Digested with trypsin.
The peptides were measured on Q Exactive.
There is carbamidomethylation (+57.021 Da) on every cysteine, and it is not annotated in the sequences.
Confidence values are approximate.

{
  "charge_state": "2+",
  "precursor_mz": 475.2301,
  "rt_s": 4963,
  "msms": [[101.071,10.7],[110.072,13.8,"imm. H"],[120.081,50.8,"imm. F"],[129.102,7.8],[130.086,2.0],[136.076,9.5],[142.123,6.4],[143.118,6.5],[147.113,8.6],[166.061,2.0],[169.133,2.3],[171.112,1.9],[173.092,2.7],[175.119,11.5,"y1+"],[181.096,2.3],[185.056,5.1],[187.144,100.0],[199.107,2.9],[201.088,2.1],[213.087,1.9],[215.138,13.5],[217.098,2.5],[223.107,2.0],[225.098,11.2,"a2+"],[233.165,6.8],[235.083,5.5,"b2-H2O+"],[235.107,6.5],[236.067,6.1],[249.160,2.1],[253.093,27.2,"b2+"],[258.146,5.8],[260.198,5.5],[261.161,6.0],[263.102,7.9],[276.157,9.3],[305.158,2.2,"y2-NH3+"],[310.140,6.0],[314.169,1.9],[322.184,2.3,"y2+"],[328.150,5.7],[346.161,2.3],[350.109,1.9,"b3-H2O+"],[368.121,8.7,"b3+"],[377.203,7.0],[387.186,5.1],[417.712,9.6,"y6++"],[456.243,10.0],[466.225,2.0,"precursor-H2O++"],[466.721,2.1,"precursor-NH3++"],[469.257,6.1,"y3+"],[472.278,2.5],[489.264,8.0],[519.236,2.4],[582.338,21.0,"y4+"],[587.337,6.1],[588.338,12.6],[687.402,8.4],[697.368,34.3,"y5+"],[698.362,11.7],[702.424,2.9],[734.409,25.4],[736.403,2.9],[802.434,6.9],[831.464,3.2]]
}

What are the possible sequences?
DHDLFFR
Match confidence: secure